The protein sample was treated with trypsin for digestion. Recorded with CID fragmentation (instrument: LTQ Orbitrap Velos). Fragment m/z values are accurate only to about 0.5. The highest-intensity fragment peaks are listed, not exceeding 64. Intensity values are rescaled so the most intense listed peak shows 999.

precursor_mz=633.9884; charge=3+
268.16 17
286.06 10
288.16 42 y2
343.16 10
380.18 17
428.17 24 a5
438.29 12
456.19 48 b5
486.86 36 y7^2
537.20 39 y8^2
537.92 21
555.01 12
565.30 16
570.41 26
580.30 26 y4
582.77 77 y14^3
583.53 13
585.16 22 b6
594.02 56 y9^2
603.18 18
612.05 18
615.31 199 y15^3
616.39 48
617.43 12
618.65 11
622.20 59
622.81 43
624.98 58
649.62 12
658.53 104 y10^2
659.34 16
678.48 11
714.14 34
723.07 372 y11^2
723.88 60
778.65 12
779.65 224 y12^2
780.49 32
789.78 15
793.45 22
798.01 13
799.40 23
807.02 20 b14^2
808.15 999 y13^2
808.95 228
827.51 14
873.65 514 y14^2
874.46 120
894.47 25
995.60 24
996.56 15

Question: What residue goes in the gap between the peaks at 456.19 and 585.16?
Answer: The observed gap, 128.97, agrees with the residue mass of glutamate (E), 129.04.

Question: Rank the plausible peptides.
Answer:
* GPMGLEELTTYKYEIR [0.99]